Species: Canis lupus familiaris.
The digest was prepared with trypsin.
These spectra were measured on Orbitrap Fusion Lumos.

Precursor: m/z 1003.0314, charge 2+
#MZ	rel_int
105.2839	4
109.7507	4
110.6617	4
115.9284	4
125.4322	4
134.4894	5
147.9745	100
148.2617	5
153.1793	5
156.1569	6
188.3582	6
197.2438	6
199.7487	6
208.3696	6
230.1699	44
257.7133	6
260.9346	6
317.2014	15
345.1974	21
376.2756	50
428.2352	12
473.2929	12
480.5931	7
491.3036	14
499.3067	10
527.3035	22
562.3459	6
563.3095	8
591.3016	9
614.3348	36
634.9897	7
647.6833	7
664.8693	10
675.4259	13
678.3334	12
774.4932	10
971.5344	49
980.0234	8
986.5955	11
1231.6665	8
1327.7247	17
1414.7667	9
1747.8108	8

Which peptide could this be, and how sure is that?
* [TMT6plex]-DM[Oxidation]VSPPETEVALDK[TMT6plex] (99%)

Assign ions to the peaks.
230.17 cleaved tag; 317.20 a1; 345.20 b1; 376.28 y1; 428.24 b2-CH4SO; 473.29 y2-H2O; 491.30 y2; 527.30 b3-CH4SO; 563.31 a3; 591.30 b3; 614.33 b4-CH4SO; 675.43 y4; 678.33 b4; 774.49 y5; 1327.72 y10; 1414.77 y11

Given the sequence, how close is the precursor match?
The error is -0.4 ppm, given a calculated m/z of 1003.0318.